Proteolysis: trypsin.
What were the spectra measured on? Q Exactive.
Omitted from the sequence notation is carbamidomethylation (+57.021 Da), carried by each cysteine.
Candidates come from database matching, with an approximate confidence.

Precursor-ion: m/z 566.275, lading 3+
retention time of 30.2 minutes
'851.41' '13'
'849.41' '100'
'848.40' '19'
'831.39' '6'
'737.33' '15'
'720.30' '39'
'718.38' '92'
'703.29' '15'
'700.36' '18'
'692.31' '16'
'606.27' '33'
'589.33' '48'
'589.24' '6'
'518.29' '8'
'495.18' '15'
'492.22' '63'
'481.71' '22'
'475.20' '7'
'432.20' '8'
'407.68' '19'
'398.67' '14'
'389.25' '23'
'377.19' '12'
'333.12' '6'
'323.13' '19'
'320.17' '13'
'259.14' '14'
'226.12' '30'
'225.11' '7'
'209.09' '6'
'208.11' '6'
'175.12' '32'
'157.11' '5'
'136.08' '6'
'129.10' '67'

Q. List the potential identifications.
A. RYGDNNKMEAELTR
Confidence: confident

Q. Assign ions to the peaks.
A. {"imm(Y)": 136.08, "y1-18": 157.11, "y1": 175.12, "y2-17": 259.14, "b2": 320.17, "b3": 377.19, "y3": 389.25, "b4-17": 475.20, "b8-17(2+)": 481.71, "b4": 492.22, "y4": 518.29, "b5-17": 589.24, "y5": 589.33, "b5": 606.27, "a6": 692.31, "y6-18": 700.36, "b6-17": 703.29, "y6": 718.38, "b6": 720.30, "b7": 848.40, "y7": 849.41}

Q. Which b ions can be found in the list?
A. b2, b3, b4, b5, b6 and b7.